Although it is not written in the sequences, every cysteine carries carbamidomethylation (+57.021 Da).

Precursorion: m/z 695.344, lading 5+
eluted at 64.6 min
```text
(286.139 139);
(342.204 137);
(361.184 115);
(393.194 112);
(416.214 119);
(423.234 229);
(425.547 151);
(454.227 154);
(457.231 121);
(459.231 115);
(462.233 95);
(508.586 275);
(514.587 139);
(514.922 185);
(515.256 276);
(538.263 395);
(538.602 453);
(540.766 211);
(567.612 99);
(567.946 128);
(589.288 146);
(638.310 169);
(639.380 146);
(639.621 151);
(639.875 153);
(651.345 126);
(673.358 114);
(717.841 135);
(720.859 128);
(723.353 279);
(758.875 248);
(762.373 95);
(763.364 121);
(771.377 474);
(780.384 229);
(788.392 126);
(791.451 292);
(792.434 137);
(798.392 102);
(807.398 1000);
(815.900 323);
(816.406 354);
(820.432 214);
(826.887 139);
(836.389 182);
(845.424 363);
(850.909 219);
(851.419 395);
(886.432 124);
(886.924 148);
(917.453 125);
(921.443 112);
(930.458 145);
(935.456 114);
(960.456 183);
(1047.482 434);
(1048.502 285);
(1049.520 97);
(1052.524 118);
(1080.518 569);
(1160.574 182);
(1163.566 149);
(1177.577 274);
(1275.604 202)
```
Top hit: RKDDAPPHYPPPSTAAASPAGLDLSN(deam)GHLDTFR (prob. 99%)
Formula: C152H230N44O50 | Calculated mass: 3471.6807 Da | Intensity explained: 74% | Source protein: Zinc finger and BTB domain-containing protein 7B (ZBTB7B, O15156) | Taxon: Homo sapiens | Neutral mass: 3471.684 Da | Stretches of unproven order: R1-D4, A5-H8, P12-T14, G21-L22, T31-R33
Interpreted peaks: 286.14 -> int(PST) | 342.20 -> int(LDL) | 393.19 -> b10³⁺ | 423.23 -> y3 | 425.55 -> b11³⁺ | 454.23 -> int(PPSTA) | 459.23 -> b8²⁺ | 515.26 -> b4 | 538.26 -> y4 | 538.60 -> y15³⁺ | 540.77 -> b9²⁺ | 567.61 -> y16³⁺ | 567.95 -> b16³⁺ | 589.29 -> b10²⁺ | 638.31 -> y11²⁺ | 651.35 -> y5 | 720.86 -> b13-H2O²⁺ | 723.35 -> y13²⁺ | 758.88 -> y14²⁺ | 763.36 -> b7-NH3 | 771.38 -> y6-NH3 | 780.38 -> b14²⁺ | 788.39 -> y6 | 798.39 -> y24³⁺ | 807.40 -> y15²⁺ | 815.90 -> b15²⁺ | 816.41 -> b15²⁺ iso1 | 845.42 -> y7 | 850.91 -> y16²⁺ | 851.42 -> b16²⁺ | 886.43 -> y17²⁺ | 886.92 -> b17²⁺ | 917.45 -> b8 | 921.44 -> b18-H2O²⁺ | 930.46 -> b18²⁺ | 960.46 -> y8 | 1047.48 -> y9 | 1052.52 -> a9 | 1080.52 -> b9 | 1160.57 -> y10 | 1177.58 -> b10 | 1275.60 -> y11

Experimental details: This one is from Homo sapiens. Sample details: method: label-free. Cleaved with trypsin. Fragmented using HCD.